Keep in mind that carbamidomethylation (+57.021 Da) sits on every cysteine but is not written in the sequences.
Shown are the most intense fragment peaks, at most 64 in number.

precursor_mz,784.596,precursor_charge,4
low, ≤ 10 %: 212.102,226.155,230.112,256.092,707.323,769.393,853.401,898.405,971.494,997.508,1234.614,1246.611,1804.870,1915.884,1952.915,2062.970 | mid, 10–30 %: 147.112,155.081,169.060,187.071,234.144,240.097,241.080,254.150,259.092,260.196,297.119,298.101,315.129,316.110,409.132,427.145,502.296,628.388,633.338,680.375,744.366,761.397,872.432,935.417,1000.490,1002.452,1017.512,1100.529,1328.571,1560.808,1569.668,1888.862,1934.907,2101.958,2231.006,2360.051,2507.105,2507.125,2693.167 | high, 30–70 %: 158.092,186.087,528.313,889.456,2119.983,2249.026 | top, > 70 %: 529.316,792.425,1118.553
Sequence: NAEQGEEEEGEEEDGRTKPNDPYANLSK
Confidence: 0.90
Could also be: -
Chemical formula: C127H195N37O56
Matched intensity: 52%
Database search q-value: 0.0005
From protein: ATP-binding cassette sub-family F member 1 (Abcf1, A0A9J7J6T0)
Position in protein: 226-253
Observed mass: 3134.355 Da
Explained peaks:
| m/z | ion |
|---|---|
| 147.112 | y1+ |
| 158.092 | a2+ |
| 169.060 | b2-NH3+ |
| 186.087 | b2+ |
| 187.071 | GE internal |
| 212.102 | PN internal |
| 226.155 | KP internal |
| 234.144 | y2+ |
| 241.080 | EE-H2O internal |
| 259.092 | EE internal |
| 297.119 | b3-H2O+ |
| 298.101 | b3-NH3+ |
| 315.129 | b3+ |
| 316.110 | GEE internal |
| 707.323 | y19+++ |
| 792.425 | y7+ |
| 898.405 | y24+++ |
| 1100.529 | y10-H2O+ |
| 1118.553 | y10+ |
| 1560.808 | y14+ |
| 1804.870 | y16+ |
| 1915.884 | y17-H2O+ |
| 2062.970 | y18+ |
| 2101.958 | y19-H2O+ |
| 2119.983 | y19+ |
| 2231.006 | y20-H2O+ |
| 2249.026 | y20+ |
| 2360.051 | y21-H2O+ |
| 2507.125 | y22+ |
| 2693.167 | y24+ |

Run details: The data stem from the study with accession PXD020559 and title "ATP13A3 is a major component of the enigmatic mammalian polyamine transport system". Origin (species): Cricetulus griseus. Experimental condition: strain: CHO cells; material: cells; extract: membrane fraction. Peptides were produced with trypsin as the protease. Note that the instrument was Q Exactive HF. Fragments with a clear isotope pattern were recalculated as singly charged ions.